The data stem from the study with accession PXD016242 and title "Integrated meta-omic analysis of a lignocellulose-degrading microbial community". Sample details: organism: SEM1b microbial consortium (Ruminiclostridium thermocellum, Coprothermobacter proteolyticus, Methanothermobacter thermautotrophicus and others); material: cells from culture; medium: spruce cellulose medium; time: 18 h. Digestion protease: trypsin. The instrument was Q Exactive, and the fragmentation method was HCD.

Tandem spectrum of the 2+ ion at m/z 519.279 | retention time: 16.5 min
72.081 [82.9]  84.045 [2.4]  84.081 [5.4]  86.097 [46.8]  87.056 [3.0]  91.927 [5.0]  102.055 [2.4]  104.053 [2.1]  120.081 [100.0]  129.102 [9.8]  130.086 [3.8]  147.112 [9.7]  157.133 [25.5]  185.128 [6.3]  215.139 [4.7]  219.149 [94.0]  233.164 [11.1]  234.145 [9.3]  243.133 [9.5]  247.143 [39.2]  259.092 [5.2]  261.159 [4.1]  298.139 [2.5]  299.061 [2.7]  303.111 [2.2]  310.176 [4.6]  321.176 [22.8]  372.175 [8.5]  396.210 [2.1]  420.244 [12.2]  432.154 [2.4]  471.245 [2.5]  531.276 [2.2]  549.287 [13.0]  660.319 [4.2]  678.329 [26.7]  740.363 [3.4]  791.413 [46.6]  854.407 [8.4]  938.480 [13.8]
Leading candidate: VFLEEVSSK, probability 99%
Formula: C47H76N10O16
Monoisotopic mass: 1036.5441 Da
Explained intensity: 90%
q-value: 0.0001
Protein's organism: Coprothermobacter proteolyticus
Residues whose order the peaks leave open: none
Labelled peaks:
147.112 → y1
234.145 → y2
321.176 → y3
420.244 → y4
549.287 → y5
678.329 → y6
791.413 → y7
396.210 → y7(2+)
938.480 → y8
247.143 → b2
129.102 → y1-H2O
130.086 → y1-NH3
531.276 → y5-H2O
660.319 → y6-H2O
219.149 → a2
215.139 → int(LE-CO)
233.164 → int(FL-CO)
243.133 → int(LE)
259.092 → int(EE)
261.159 → int(FL)
372.175 → int(LEE)
471.245 → int(LEEV)
72.081 → imm V
84.045 → imm E-H2O
84.081 → imm K-NH3
86.097 → imm L/I
102.055 → imm E
120.081 → imm F